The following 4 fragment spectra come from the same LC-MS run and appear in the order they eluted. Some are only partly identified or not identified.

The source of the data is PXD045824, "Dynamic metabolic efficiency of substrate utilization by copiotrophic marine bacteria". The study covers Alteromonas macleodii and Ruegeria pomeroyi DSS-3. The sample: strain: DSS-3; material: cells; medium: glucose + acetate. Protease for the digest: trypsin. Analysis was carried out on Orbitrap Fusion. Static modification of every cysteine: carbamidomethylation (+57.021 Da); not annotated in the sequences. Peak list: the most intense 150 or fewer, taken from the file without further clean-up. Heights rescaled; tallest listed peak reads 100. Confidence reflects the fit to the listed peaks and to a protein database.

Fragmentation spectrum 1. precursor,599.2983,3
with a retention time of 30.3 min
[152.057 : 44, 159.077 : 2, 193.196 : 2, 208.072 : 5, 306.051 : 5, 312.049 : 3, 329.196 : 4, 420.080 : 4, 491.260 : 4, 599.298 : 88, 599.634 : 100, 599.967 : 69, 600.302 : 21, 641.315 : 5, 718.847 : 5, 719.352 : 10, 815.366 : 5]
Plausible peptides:
- SAERAPAAARPEGGDNAR (0.60)
Peak assignments:
ion	m/z
y8	815.366
y13²⁺	641.315
b2 +SA	159.077
b10²⁺	491.260
b15²⁺	718.847
p³⁺	599.298
p³⁺ iso1	599.634
p³⁺ iso2	599.967
p³⁺ iso3	600.302

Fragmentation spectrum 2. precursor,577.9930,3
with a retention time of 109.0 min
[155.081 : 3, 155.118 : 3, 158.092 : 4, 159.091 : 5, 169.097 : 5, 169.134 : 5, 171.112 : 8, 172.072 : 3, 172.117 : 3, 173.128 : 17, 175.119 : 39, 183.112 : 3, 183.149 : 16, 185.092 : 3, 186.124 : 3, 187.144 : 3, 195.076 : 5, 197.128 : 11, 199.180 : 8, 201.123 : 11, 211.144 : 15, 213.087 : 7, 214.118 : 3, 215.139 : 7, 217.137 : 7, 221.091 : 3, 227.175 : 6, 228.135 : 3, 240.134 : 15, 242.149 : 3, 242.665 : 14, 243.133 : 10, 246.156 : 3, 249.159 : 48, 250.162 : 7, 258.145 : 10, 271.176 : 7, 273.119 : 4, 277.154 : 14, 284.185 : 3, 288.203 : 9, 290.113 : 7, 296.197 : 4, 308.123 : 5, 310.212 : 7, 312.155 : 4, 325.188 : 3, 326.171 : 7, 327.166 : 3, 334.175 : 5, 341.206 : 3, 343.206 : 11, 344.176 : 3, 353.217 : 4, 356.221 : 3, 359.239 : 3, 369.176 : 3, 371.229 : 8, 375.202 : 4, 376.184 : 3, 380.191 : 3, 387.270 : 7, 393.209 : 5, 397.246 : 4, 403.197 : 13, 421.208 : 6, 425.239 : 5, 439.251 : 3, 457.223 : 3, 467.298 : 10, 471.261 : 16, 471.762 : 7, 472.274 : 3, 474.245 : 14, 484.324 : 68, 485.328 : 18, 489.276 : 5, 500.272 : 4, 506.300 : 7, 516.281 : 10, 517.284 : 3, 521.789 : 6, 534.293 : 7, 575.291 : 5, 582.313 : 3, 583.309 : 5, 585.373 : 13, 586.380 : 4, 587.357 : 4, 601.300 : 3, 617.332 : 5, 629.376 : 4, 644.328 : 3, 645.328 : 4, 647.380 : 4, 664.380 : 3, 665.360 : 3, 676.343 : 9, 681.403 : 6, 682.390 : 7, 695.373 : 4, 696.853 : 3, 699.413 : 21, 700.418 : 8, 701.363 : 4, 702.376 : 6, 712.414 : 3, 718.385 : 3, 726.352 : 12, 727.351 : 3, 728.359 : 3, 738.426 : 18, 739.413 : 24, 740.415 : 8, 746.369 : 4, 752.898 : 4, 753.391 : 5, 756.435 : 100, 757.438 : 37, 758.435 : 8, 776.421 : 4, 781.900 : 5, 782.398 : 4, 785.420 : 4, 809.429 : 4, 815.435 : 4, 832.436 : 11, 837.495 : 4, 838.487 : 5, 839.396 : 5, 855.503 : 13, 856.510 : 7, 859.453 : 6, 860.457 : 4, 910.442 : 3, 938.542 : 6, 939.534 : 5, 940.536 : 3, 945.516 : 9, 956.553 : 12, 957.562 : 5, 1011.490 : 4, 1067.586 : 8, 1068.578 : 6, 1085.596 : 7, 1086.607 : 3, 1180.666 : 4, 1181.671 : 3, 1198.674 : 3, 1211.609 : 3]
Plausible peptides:
- LYGSILETVGNTPVIR (0.99)
Theoretical neutral mass: 1730.9567 Da
Protein: Cysteine synthase B (cysK, Q5LR83)
Peak assignments:
ion	m/z
y1 +R	175.119
y2 +I	288.203
y3 +V	387.270
y4 +P	484.324
y4²⁺	242.665
y5 +T	585.373
y6 +N	699.413
y7 +G	756.435
y8 +V	855.503
y9 +T	956.553
y10 +E	1085.596
y11 +L	1198.674
b2 +LY	277.154
b3 +G	334.175
b4 +S	421.208
b5 +I	534.293
b6 +L	647.380
b7 +E	776.421
y1-NH3	158.092
y2-NH3	271.176
y4-NH3	467.298
y5-H2O²⁺	284.185
y6-H2O	681.403
y6-NH3	682.390
y6-H2O²⁺	341.206
y7-H2O	738.426
y7-NH3	739.413
y8-H2O	837.495
y9-H2O	938.542
y9-NH3	939.534
y10-H2O	1067.586
y11-H2O	1180.666
b4-H2O	403.197
b5-H2O	516.281
b8-H2O	859.453
a2	249.159
a5	506.300
PV-CO internal	169.134
GN internal	172.072
SI-CO internal	173.128
SI-H2O internal	183.112
PV internal	197.128
IL-CO internal	199.180
SI internal	201.123
LE-CO internal	215.139
YG internal	221.091
IL internal	227.175
GSI-H2O internal	240.134
LE internal	243.133
GSI internal	258.145
GNT internal	273.119
YGS-H2O internal	290.113
YGS internal	308.123
PVI internal	310.212
ILE internal	356.221
GSIL internal	371.229
a2 iso1	250.162
y4 iso1	485.328
b5-H2O iso1	517.284
y5 iso1	586.380
y6 iso1	700.418
y7-NH3 iso1	740.415
y7 iso1	757.438
y7 iso2	758.435
y8 iso1	856.510
b8-H2O iso1	860.457
y9-NH3 iso1	940.536
y9 iso1	957.562
y10 iso1	1086.607
y11-H2O iso1	1181.671

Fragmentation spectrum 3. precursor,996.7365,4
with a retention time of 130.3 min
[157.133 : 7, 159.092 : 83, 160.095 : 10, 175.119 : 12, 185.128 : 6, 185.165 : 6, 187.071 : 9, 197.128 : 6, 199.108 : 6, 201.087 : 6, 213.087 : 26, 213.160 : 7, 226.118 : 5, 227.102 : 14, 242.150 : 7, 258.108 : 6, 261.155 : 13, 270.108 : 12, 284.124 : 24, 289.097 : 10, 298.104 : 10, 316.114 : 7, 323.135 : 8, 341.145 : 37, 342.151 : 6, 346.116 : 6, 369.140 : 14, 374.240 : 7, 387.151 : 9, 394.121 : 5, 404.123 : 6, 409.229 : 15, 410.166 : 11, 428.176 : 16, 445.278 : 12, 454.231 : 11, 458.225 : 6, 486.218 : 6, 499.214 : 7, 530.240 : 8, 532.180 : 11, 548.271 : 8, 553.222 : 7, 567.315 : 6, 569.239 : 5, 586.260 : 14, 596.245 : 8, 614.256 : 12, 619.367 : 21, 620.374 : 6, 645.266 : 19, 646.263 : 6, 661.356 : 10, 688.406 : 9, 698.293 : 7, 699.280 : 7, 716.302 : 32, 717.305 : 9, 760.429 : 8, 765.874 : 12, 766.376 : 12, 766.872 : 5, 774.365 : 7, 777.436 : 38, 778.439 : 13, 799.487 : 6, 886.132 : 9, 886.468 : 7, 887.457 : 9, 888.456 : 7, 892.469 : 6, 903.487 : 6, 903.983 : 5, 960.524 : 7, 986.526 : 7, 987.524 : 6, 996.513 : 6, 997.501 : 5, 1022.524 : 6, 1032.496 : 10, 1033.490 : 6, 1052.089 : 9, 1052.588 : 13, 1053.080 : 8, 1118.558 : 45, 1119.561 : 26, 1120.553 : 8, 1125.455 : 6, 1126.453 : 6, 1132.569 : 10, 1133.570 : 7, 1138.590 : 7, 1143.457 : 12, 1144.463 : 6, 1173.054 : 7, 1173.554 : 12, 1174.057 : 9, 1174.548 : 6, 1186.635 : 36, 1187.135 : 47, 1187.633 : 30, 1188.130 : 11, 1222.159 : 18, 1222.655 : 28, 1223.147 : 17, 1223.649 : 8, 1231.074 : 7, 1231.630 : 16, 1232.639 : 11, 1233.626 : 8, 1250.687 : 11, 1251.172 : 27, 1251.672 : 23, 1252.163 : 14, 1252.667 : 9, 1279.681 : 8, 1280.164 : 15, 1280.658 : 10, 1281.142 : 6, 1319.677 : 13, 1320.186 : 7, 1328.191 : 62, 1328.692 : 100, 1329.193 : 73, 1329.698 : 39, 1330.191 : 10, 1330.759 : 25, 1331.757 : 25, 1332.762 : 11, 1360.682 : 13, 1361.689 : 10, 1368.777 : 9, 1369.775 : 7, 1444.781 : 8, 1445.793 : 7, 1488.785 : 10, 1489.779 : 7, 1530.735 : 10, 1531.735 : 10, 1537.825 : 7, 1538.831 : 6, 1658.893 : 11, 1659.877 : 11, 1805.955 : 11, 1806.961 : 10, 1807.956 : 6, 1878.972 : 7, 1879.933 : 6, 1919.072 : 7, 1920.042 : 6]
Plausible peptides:
- DAGCQIAPENSWPDAPGDAIIFGLKELPEDGTPLPHR (0.99)
Theoretical neutral mass: 3982.9160 Da
Protein: Saccharopine dehydrogenase [NAD(+), L-lysine-forming] (lkr, Q5LNA5)
Peak assignments:
ion	m/z
y1 +R	175.119
y3 +PH	409.229
y5 +PL	619.367
y7 +GT	777.436
y8 +D	892.469
y10 +PE	1118.558
y11 +L	1231.630
y12 +E	1360.682
y12³⁺	454.231
y13 +K	1488.785
y15 +GL	1658.893
y16 +F	1805.955
y16²⁺	903.487
y19²⁺ +AII	1052.089
y22²⁺ +PGD	1186.635
y23²⁺ +A	1222.159
y24²⁺ +D	1279.681
y25²⁺ +P	1328.191
b2 +DA	187.071
b4 +GC	404.123
b5 +Q	532.180
b6 +I	645.266
b7 +A	716.302
b11	1143.457
y25-NH3²⁺	1319.677
b7-H2O	698.293
b7-NH3	699.280
b11-H2O	1125.455
b11-NH3	1126.453
TP internal	199.108
PD internal	213.087
APG internal	226.118
PE internal	227.102
QI internal	242.150
PGD internal	270.108
PDA internal	284.124
CQ internal	289.097
PEN-H2O internal	323.135
PEN internal	341.145
GCQ internal	346.116
PENS internal	428.176
PDAPGD internal	553.222
PGDAII internal	567.315
PENSW internal	614.256
imm(W)	159.092
imm(W) iso1	160.095
PEN internal iso1	342.151
y5 iso1	620.374
b7 iso1	717.305
y7 iso1	778.439
y16²⁺ iso1	903.983
y19²⁺ iso1	1052.588
y10 iso1	1119.561
b11 iso1	1144.463
y22²⁺ iso1	1187.135
y22²⁺ iso2	1187.633
y22²⁺ iso3	1188.130
y23²⁺ iso1	1222.655
y23²⁺ iso2	1223.147
y23²⁺ iso3	1223.649
y11 iso1	1232.639
y25-NH3²⁺ iso1	1320.186
y25²⁺ iso1	1328.692
y25²⁺ iso2	1329.193
y25²⁺ iso3	1329.698
y12 iso1	1361.689
y13 iso1	1489.779
y16 iso1	1806.961
y16 iso2	1807.956
Apparently also in the isolation window: ALYDDPVIVILDEPNSSLDNDGSVALNK (3+), giving b2 185.128, y2 261.155, y3 374.240, y4 445.278, b7 774.365, y10 1032.496, y15 1530.735

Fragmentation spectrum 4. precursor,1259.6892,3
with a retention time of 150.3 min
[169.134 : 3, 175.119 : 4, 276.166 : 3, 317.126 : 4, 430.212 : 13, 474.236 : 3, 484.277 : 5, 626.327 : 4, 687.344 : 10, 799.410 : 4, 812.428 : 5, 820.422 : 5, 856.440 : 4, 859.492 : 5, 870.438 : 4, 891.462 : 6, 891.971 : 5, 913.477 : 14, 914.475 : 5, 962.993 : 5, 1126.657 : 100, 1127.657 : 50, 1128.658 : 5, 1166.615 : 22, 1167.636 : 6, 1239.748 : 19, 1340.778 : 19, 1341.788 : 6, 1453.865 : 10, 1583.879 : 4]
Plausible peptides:
- QMGIPVSVTPGVPSFAAAAAALGTELTLPGLGQSVVLTR (0.90)
Theoretical neutral mass: 3776.0546 Da
Protein: Precorrin-4 C11-methyltransferase (cobM, Q5LPH7)
Peak assignments:
ion	m/z
y1 +R	175.119
y2 +T	276.166
y8	859.492
y11 +PGL	1126.657
y12 +L	1239.748
y13 +T	1340.778
y14 +L	1453.865
b3 +QMG	317.126
b4 +I	430.212
b6 +PV	626.327
b8 +SV	812.428
b9 +T	913.477
b12 +PGV	1166.615
PVSVT internal	484.277
b9 iso1	914.475
y11 iso1	1127.657
y11 iso2	1128.658
y13 iso1	1341.788